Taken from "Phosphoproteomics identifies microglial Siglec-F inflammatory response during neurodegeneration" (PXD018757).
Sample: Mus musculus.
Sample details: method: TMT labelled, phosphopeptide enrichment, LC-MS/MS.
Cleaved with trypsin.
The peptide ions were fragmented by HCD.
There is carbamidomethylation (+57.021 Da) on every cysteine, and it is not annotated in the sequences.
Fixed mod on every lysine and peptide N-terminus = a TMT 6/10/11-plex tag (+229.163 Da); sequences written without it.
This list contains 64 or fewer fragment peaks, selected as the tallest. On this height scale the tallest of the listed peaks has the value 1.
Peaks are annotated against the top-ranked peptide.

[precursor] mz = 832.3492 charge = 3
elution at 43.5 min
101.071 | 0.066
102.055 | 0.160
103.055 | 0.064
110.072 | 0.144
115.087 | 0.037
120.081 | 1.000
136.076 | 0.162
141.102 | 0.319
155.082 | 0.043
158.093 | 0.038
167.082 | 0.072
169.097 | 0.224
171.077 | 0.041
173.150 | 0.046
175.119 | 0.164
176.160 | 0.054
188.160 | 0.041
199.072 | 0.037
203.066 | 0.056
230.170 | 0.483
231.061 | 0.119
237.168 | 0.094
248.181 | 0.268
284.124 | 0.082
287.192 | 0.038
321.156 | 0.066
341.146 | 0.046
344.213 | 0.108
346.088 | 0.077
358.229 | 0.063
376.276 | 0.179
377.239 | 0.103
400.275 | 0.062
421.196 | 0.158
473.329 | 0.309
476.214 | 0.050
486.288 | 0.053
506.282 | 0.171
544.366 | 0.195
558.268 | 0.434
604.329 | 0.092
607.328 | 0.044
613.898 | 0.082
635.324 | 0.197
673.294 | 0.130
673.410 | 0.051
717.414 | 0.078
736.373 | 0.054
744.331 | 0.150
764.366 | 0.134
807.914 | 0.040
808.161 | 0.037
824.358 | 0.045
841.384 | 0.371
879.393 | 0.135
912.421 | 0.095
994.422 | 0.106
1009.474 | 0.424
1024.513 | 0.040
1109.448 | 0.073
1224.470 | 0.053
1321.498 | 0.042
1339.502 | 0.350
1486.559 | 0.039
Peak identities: 175.119 [y1], 558.268 [y4], 673.294 [y5], 744.331 [y6], 841.384 [y7], 421.196 [y7(2+)], 912.421 [y8], 1009.474 [y9], 377.239 [b1], 506.282 [b2], 635.324 [b3], 764.366 [b4], 879.393 [b5], 994.422 [b6], 1109.448 [b7], 1224.470 [b8], 1339.502 [b9], 1486.559 [b10], 158.093 [y1-NH3], 321.156 [y2-NH3], 824.358 [y7-NH3], 1321.498 [b9-H2O], 607.328 [a3], 736.373 [a4], 141.102 [int. PA-CO], 169.097 [int. PA], 203.066 [int. DD-CO], 231.061 [int. DD], 284.124 [int. PAD], 341.146 [int. PADG], 346.088 [int. DDD], 102.055 [imm. E], 120.081 [imm. F], 136.076 [imm. Y], 230.170 [whole tag]
Suggested sequence: FEEEDDDDDFPAPADGYYR - 99%
Elemental formula: C107[13C]4H148N23[15N]O42 | Calculated monoisotopic mass: 2494.0287 Da | Cleavages seen: 16 of 18 | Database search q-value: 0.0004 | Taxon: Mus musculus | Neutral mass: 2494.026 Da | Order not fixed by the main ion series: G16-Y18